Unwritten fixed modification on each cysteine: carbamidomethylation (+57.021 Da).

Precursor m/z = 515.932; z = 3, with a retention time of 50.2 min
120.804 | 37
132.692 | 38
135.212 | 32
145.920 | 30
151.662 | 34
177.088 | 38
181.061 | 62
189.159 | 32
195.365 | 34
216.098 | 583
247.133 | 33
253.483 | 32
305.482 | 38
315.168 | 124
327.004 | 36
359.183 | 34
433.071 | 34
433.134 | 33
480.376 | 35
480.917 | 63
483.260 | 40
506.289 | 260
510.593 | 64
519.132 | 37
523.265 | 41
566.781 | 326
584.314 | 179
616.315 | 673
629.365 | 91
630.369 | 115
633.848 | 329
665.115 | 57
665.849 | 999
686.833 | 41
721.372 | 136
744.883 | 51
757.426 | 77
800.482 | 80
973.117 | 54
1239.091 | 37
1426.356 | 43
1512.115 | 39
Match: SQVVSNNPEM(ox)IRR
Estimated confidence: 0.90
Modifications: oxidation on M10
Bond coverage: 4 of 12
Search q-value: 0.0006
Protein match: Acetyl-CoA hydrolase (ACH1, P32316)
Measured neutral mass: 1544.774 Da
Order taken from the database: S1-Q2, N6-R13
Ion assignments: 665.849 -> y11(2+) | 616.315 -> y10(2+) | 216.098 -> b2 | 633.848 -> y11-CH4SO(2+) | 566.781 -> y9(2+) | 584.314 -> y10-CH4SO(2+) | 721.372 -> y12-NH3(2+) | 315.168 -> b3 | 523.265 -> y8(2+) | 483.260 -> b5-H2O

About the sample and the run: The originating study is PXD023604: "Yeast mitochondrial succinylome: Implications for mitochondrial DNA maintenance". Sample organism: Saccharomyces cerevisiae. The study maps lysine succinylation of proteins in purified mitochondria of Saccharomyces cerevisiae. Mitoplasts from wild type and an LSC1 deletion strain (succinyl-CoA ligase subunit) were analysed in biological triplicates, with anti-succinyllysine enrichment and a protein background aliquot. Mitoplast proteins acetone-precipitated, reduced, alkylated, trypsin-digested, oxidised with H2O2, C18 SPE; 5% kept for protein background, 95% enriched with anti-succinyllysine antibody resin; LC-MS/MS on LTQ Orbitrap Elite. enzyme=trypsin. The peptide ions were fragmented by HCD; the mass spectrometer was LTQ Orbitrap Elite.